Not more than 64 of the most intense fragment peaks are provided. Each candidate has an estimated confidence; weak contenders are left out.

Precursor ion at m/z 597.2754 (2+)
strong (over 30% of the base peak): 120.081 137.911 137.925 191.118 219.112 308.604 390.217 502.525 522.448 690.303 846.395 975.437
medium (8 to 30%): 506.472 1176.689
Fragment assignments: 690.303: y5; 846.395: y7; 975.437: y8; 219.112: b2; 191.118: a2; 120.081: imm F
Candidates, best first: {"AFEGVEEQER": "90%"}
Elemental formula: C50H76N14O20
Error: +0.2 ppm
Matched intensity: 63%
Bonds covered: 3 of 9
Taxon: Eubacterium maltosivorans
Residues whose order the peaks leave open: A1-F2, G4-V5, E6-R10

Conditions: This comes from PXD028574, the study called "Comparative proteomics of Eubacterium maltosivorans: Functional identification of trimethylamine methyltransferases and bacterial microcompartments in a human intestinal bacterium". The origin of the sample is Eubacterium maltosivorans. Eubacterium maltosivorans, a human gut bacterium, was grown on different quaternary amines (carnitine, choline, betaine) and a further condition to identify proteins such as trimethylamine methyltransferases and bacterial microcompartment proteins involved in their degradation. Each condition was done in two biological replicates and analysed by shotgun proteomics. The sample: material: cells; medium: basal medium with 2.5 g/L peptone and 2.5 g/L yeast extract; treatment: betaine; dose: 20 mM; time: late exponential phase. Digested with trypsin. For these measurements the instrument was Orbitrap Exploris 480 and fragmentation was done by HCD.